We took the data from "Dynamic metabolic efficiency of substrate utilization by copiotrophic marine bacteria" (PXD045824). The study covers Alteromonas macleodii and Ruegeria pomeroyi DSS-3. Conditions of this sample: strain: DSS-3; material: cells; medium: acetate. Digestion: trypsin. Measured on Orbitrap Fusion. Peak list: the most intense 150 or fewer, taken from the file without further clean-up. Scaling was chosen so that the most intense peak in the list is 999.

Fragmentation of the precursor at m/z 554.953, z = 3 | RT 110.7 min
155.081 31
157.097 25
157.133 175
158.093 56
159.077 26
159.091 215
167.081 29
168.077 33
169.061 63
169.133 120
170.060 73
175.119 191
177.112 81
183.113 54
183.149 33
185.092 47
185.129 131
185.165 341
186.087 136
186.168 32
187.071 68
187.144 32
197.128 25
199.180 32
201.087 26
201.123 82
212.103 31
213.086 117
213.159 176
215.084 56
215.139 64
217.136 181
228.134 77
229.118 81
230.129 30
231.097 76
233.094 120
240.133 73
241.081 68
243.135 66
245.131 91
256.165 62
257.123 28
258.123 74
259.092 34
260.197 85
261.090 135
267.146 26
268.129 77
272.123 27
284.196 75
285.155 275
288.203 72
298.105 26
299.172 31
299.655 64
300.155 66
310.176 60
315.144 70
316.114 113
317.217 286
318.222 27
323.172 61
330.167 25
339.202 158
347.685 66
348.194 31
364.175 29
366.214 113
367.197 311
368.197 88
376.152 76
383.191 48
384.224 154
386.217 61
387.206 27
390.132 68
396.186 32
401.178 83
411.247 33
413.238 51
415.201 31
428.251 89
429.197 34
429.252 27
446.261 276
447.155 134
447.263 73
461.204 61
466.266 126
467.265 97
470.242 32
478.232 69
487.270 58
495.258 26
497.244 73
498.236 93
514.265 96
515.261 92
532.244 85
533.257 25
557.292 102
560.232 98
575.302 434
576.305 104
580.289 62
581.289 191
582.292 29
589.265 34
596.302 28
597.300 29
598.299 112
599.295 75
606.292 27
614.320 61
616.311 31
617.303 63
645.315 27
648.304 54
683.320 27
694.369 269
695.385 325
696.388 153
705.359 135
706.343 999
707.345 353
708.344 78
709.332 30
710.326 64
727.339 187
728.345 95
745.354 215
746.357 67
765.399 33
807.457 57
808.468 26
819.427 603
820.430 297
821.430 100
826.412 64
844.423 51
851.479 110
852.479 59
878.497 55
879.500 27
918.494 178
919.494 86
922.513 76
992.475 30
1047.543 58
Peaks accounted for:
* 157.10 = int. GV
* 158.09 = a2
* 159.08 = int. EG-CO
* 168.08 = b2-H2O
* 169.06 = b2-NH3
* 186.09 = b2
* 187.07 = int. EG
* 201.12 = int. EV-CO
* 213.09 = int. TE-H2O
* 215.08 = int. MT-H2O
* 217.14 = int. LM-CO
* 229.12 = int. EV
* 231.10 = int. TE
* 233.09 = int. MT
* 241.08 = int. EE-H2O
* 245.13 = int. LM
* 256.17 = int. GVV
* 259.09 = int. EE
* 260.20 = y2
* 261.09 = int. ME
* 267.15 = b3-H2O
* 268.13 = b3-NH3
* 285.16 = b3
* 298.11 = int. EEG-H2O
* 300.16 = int. EGI
* 316.11 = int. EEG
* 317.22 = y3
* 318.22 = y3 M+1
* 330.17 = int. TEV
* 366.21 = b4-H2O
* 367.20 = b4-NH3
* 368.20 = b4-NH3 M+1
* 384.22 = b4
* 387.21 = int. GVVM
* 390.13 = int. MEE
* 428.25 = y4-H2O
* 429.20 = int. EEGI
* 429.25 = y4-H2O M+1
* 446.26 = y4
* 447.16 = int. MEEG
* 447.26 = y4 M+1
* 461.20 = int. VMTE
* 487.27 = a5
* 498.24 = b5-NH3
* 515.26 = b5
* 557.29 = y5-H2O
* 575.30 = y5
* 576.31 = y5 M+1
* 598.30 = b6-H2O
* 616.31 = b6
* 706.34 = y6
* 707.35 = y6 M+1
* 708.34 = y6 M+2
* 727.34 = b7-H2O
* 728.35 = b7-H2O M+1
* 745.35 = b7
* 746.36 = b7 M+1
* 819.43 = y7
* 820.43 = y7 M+1
* 821.43 = y7 M+2
* 826.41 = b8-H2O
* 844.42 = b8
* 918.49 = y8
* 919.49 = y8 M+1
* 1047.54 = y9
What it could be:
1. QGVVMTEVLMEEGIK, secure, 99%
Mods: none
Formula: C71H123N17O24S2
Bonds covered: 12 of 14
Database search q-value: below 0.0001
From protein: Branched-chain amino acid ABC transporter, periplasmic substrate-binding protein (SPO1939, Q5LS31)
Position in protein: 153-167
Looks chimeric with: VIAIEAGQAIIDVGYK/3 at m/z 553.98, with b2 213.16, b3 284.20, y2 310.18, y4 466.27, y5 581.29, y7 807.46, y8 878.50